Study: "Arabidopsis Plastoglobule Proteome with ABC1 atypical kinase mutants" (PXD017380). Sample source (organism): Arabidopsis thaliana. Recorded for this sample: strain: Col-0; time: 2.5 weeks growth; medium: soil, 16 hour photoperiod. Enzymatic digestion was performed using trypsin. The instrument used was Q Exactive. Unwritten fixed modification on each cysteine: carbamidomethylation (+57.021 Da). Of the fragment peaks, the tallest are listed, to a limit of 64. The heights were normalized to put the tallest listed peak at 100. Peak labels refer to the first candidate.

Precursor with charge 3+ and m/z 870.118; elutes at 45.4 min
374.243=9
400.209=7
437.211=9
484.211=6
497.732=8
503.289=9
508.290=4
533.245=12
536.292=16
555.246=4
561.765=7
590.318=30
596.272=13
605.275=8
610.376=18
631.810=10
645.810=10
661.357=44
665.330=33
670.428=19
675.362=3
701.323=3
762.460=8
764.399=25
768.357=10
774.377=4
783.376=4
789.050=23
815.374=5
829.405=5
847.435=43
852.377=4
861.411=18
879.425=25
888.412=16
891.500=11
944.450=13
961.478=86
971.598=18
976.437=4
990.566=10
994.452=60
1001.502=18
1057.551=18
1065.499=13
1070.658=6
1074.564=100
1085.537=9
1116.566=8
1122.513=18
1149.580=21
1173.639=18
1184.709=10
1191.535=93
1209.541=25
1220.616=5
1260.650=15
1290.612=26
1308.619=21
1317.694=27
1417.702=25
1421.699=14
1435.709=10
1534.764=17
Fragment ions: 374.243 y3, 503.289 y4, 590.318 y5, 661.357 y6, 762.460 b8, 847.435 y7, 891.500 b9, 944.450 y8-NH3, 961.478 y8, 990.566 b10, 1057.551 y9-NH3, 1074.564 y9, 1085.537 y21-H2O++, 1173.639 y10, 1220.616 b12, 1260.650 y11, 1317.694 y12, 1417.702 b15-H2O, 1435.709 b15, 1534.764 b16
Proposed peptide: LLPPGGQVEVDDAGSVINWASENLK
Confidence in the match: firm, 99%
Explained intensity: 43%
Bond coverage: 14 of 24
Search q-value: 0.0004
Neutral mass: 2607.332 Da
Order taken from the database: L1-V8, N23-K25